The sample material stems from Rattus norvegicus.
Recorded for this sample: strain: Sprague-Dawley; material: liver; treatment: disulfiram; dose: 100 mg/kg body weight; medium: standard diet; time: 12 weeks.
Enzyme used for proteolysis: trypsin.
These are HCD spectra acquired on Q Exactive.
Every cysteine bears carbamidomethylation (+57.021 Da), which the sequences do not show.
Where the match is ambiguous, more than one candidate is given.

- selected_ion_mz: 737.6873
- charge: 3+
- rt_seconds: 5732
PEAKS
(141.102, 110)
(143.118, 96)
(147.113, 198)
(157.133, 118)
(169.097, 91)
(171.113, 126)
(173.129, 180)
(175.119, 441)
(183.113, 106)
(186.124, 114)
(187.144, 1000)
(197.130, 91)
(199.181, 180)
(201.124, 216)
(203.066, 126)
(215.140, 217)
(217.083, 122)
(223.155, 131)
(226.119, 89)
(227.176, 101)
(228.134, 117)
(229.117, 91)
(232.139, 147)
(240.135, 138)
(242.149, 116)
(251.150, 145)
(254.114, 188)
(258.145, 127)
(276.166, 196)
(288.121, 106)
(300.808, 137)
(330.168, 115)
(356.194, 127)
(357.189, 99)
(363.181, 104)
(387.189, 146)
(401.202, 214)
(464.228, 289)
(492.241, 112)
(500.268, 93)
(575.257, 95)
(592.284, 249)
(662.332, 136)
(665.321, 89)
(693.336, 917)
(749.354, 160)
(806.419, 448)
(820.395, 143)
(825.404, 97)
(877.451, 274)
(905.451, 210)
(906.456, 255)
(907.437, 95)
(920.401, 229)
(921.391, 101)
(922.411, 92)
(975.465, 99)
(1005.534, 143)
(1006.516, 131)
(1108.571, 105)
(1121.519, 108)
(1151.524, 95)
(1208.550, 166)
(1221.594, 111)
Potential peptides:
* LSEAVTSESVSDEAITQTMGR, probability 99%
Error: +1.3 ppm
Share of listed intensity explained: 41%
Protein match: Threonine synthase-like 2 (Thnsl2, Q5M7T9)
Residues: 360-380
Protein's organism: Rattus norvegicus
Observed mass: 2210.040 Da
Residues whose order the peaks leave open: L1-S2, T6-V10
Fragment matches:
m/z 173.129: a2
m/z 175.119: y1
m/z 183.113: b2-H2O
m/z 201.124: b2
m/z 232.139: y2
m/z 288.121: internal SEA
m/z 330.168: b3
m/z 363.181: y3
m/z 387.189: internal SEAV
m/z 401.202: b4
m/z 464.228: y4
m/z 500.268: b5
m/z 575.257: y5-NH3
m/z 592.284: y5
m/z 693.336: y6
m/z 806.419: y7
m/z 877.451: y8
m/z 1006.516: y9
m/z 1121.519: y10
m/z 1208.550: y11